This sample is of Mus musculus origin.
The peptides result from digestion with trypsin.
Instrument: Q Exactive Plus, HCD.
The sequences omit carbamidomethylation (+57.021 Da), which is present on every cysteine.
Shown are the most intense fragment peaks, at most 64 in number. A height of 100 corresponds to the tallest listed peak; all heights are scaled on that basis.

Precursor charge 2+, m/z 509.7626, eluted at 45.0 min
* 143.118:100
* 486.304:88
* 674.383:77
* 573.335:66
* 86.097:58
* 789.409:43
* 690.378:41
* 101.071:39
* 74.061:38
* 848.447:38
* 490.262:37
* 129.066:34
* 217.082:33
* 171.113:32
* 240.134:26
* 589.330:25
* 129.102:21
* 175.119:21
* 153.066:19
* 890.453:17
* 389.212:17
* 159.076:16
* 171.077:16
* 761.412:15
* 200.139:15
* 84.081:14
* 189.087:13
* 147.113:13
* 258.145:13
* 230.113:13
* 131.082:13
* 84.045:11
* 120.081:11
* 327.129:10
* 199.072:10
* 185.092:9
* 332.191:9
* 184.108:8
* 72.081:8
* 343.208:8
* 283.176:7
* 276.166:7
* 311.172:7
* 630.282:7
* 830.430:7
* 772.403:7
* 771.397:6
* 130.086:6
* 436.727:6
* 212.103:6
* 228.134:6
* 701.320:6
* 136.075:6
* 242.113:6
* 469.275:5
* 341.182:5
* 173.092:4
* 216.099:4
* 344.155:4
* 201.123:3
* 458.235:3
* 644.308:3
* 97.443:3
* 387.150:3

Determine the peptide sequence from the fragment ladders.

Since the precursor at m/z 509.7626 has charge 2+, its neutral mass is 1017.511 Da.

Start at 19.018 (water plus a proton) and follow the y series from the C-terminus:
y1 175.119: +156.101 = R
y2 276.166: +101.047 = T
y4 486.304: +210.138 = maybe L/I + P; order not shown
y5 573.335: +87.031 = S
y6 674.383: +101.048 = T
y7 789.409: +115.026 = D
y8 890.453: +101.044 = T
The gap from the last y ion to the whole peptide (MH+) is 128.06, which corresponds to maybe Q, or A + G; order not shown

The b series goes from the N-terminus, and its starting value is a proton (1.007):
b 129.066: +128.059 = maybe Q, or A + G; order not shown
b 230.113: +101.047 = T

Sequence with mass gaps: <128.059>TDTS<210.138>TR.

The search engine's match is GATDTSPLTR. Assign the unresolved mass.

- GA: calculated 128.059, observed 128.059
- PL: calculated 210.137, observed 210.138
The whole peptide comes to 1017.509 Da, against 1017.511 measured.

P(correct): 99%
Annotation:
- 74.06: immonium T
- 86.10: immonium L/I
- 101.07: a2
- 129.07: b2
- 171.08: int TS-H2O
- 173.09: int AT
- 175.12: y1
- 185.09: int SP
- 189.09: int TS
- 199.07: int TD-H2O
- 212.10: b3-H2O
- 217.08: int TD
- 230.11: b3
- 276.17: y2
- 327.13: b4-H2O
- 436.73: y8-H2O++
- 469.28: y4-NH3
- 486.30: y4
- 573.34: y5
- 674.38: y6
- 771.40: y7-H2O
- 789.41: y7
- 890.45: y8